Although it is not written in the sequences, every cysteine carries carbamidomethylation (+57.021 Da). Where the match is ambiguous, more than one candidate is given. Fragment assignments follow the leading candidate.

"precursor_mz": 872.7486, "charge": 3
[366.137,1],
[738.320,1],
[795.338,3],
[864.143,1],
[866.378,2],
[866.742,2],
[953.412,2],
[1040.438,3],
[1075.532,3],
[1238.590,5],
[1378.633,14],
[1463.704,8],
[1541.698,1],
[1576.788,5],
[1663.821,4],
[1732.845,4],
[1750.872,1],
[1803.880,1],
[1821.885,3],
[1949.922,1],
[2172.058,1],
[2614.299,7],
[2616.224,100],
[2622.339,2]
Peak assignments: y6 at 738.320, y7 at 795.338, y8 at 866.378, y9 at 953.412, y10 at 1040.438, y13 at 1378.633, y14 at 1541.698, b9 at 1075.532, b10 at 1238.590, b12 at 1463.704, b13 at 1576.788, b14 at 1663.821, b16 at 1821.885, b15-H2O at 1732.845, b16-H2O at 1803.880, prec-H2O 3+ at 866.742, prec at 2616.224
Candidate peptides:
1. [Gln->pyro-Glu]-QQATYHLHIYPQLSSAGSQTSCR (probable)
Formula: C112H170N34O37S | Theoretical neutral mass: 2615.2187 Da | Matched intensity: 91% | Backbone bonds with an ion: 8 of 22 | Organism: Mus musculus | Precursor neutral mass: 2615.224 Da | Order taken from the database: Q1-I9, P11-Q12, S18-R23

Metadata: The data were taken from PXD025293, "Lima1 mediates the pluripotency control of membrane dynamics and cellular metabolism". Sample origin: Mus musculus. Recorded for this sample: treatment: proximity-dependent biotinylation of Lima1 interactors; extract: anti-biotin antibody enrichment of biotinylated peptides. The proteins underwent trypsin digestion. Note that the instrument was timsTOF Pro. The software merged each recognised isotope cluster into one peak at charge 1.